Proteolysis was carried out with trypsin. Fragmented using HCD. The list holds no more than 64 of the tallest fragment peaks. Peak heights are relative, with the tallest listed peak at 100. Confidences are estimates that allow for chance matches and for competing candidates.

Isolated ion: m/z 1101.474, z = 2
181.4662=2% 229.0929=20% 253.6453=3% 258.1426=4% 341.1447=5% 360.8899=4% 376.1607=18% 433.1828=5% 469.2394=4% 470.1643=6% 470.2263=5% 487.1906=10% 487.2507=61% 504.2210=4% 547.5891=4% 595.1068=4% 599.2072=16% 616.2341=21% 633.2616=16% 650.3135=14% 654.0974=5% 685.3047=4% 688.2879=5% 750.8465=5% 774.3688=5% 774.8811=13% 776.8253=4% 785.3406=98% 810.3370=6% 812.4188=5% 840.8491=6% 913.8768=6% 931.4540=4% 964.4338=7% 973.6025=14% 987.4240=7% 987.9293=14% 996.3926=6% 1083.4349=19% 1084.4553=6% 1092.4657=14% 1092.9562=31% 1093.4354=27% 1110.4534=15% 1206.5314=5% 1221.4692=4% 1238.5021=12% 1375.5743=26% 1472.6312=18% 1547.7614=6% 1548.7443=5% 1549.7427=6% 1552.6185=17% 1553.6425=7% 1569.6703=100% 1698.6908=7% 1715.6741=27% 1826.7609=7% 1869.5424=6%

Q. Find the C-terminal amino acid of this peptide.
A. Lysine (K).

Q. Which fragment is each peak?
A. 487.2507 -> y4, 650.3135 -> y5, 810.3370 -> y6, 996.3926 -> y8, 1110.4534 -> y9, 1238.5021 -> y10, 1375.5743 -> y11, 688.2879 -> y11^2, 1472.6312 -> y12, 1569.6703 -> y13, 785.3406 -> y13^2, 1698.6908 -> y14, 1826.7609 -> y16, 913.8768 -> y16^2, 987.4240 -> y17^2, 229.0929 -> b2, 376.1607 -> b3, 433.1828 -> b4, 504.2210 -> b5, 633.2616 -> b6, 964.4338 -> b9, 1092.4657 -> b10, 1206.5314 -> b11, 1552.6185 -> b14, 776.8253 -> b14^2, 1715.6741 -> b15, 258.1426 -> y2-H2O, 469.2394 -> y4-H2O, 470.2263 -> y4-NH3, 1093.4354 -> y9-NH3, 1221.4692 -> y10-NH3, 840.8491 -> y14-H2O^2, 487.1906 -> b5-NH3, 616.2341 -> b6-NH3, 1092.9562 -> parent-NH3^2, 341.1447 -> internal-PNE, 987.9293 -> y17^2 iso1

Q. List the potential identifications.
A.
#1 NNFGAEPPHQNGEC(+57.02)YPNEK: near certain

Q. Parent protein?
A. Heat shock protein 105 kDa (HSPH1, Q92598), residues 832 to 850.